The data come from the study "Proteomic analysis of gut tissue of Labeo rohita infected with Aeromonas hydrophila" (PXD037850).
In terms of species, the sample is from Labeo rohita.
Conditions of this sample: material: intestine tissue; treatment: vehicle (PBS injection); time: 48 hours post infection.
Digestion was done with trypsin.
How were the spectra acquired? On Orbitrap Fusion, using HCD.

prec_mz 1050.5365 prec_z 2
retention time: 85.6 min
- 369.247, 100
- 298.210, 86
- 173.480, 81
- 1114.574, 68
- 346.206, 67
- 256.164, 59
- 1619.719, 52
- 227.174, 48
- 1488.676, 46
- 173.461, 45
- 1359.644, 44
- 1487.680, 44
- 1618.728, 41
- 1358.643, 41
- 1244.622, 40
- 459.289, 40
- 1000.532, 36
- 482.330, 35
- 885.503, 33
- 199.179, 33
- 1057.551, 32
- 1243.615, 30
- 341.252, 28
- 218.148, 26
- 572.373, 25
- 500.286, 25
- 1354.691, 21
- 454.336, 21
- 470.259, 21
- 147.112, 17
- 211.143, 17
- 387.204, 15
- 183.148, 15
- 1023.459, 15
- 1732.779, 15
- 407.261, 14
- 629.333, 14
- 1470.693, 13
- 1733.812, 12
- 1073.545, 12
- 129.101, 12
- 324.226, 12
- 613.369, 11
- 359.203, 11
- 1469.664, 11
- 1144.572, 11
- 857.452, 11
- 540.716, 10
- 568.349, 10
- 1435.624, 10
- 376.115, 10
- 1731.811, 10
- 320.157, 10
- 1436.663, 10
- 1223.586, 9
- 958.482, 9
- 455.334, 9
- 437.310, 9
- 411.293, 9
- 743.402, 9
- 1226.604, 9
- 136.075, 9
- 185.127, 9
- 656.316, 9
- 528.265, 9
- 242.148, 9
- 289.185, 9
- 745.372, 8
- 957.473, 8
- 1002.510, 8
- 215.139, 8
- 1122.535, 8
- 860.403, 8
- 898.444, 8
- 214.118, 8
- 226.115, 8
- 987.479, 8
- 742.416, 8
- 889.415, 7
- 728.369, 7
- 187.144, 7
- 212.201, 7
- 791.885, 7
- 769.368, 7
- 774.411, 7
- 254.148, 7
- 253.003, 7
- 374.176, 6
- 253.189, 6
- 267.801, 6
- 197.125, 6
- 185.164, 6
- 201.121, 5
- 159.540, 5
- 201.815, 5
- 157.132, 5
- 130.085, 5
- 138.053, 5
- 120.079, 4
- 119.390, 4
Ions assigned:
* 147.112 = y1 +K
* 218.148 = y2 +A
* 289.185 = y3 +A
* 346.206 = y4 +G
* 459.289 = y5 +L
* 572.373 = y6 +L
* 885.503 = y9 +GQQ
* 1000.532 = y10 +N[Deamidated]
* 1057.551 = y11 +G
* 1114.574 = y12 +G
* 1243.615 = y13 +E
* 1358.643 = y14 +D
* 1487.680 = y15 +E
* 1618.728 = y16 +M
* 1731.811 = y17 +L
* 227.174 = b2 +LL
* 298.210 = b3 +A
* 369.247 = b4 +A
* 482.330 = b5 +L
* 613.369 = b6 +M
* 742.416 = b7 +E
* 129.101 = y1-H2O
* 130.085 = y1-NH3
* 201.121 = y2-NH3
* 1226.604 = y13-NH3
* 1469.664 = y15-H2O
* 199.179 = a2
* 341.252 = a4
* 454.336 = a5
* 157.132 = int LA-CO
* 185.127 = int LA
* 242.148 = int QL
* 256.164 = int LAA
* 376.115 = int MED
* 387.204 = int AALM
* 1244.622 = y13 M+1
* 1359.644 = y14 M+1
* 1488.676 = y15 M+1
* 1619.719 = y16 M+1
Likeliest peptide: LLAALMEDEGGN[Deamidated]GQQLLGAAK
Probability correct: 98%
PTMs: deamidation on N12; Chemical formula: C89H150N24O32S; Matched intensity: 64%; Backbone bonds with an ion: 17 of 20; From protein: Talin-1 isoform X1 (ROHU_010429, A0A498LW71); Location: 593-613; Protein's organism: Labeo rohita; Observed mass: 2099.058 Da